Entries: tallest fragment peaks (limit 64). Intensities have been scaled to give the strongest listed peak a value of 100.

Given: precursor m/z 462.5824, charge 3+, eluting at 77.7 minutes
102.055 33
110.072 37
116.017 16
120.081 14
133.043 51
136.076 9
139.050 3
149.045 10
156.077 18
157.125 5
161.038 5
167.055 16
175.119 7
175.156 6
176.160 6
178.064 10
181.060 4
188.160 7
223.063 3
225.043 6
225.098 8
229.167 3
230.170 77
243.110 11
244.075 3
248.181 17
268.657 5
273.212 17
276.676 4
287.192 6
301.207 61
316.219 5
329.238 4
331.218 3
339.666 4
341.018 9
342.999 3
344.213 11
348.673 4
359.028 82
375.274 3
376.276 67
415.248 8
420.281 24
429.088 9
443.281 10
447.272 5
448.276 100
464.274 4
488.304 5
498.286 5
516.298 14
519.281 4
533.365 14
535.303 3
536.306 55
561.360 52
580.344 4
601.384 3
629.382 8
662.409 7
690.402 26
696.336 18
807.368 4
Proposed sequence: (tmt)-AFLEC(cam)C(cam)K(tmt)
P(correct): 0.99
Modifications: a TMT 6/10/11-plex tag on the N-terminus, carbamidomethylation on C5, carbamidomethylation on C6 and a TMT 6/10/11-plex tag on K7 | Backbone bonds with an ion: 6 of 6 | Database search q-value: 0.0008 | Organism: Canis lupus | Order taken from the database: none
Fragment matches: imm E = 102.055, imm F = 120.081, imm C(cam) = 133.043, tag ion = 230.170, y_2++ = 268.657, a_1 = 273.212, b_1 = 301.207, y_3++ = 348.673, y_1 = 376.276, a_2 = 420.281, b_2 = 448.276, y_2-NH3 = 519.281, a_3 = 533.365, y_2 = 536.306, b_3 = 561.360, a_4 = 662.409, b_4 = 690.402, y_3 = 696.336, y_4-H2O = 807.368

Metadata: The sample was taken from Canis lupus familiaris. The sample: material: blood plasma. The digest was prepared with trypsin. For these measurements the instrument was Q Exactive Plus.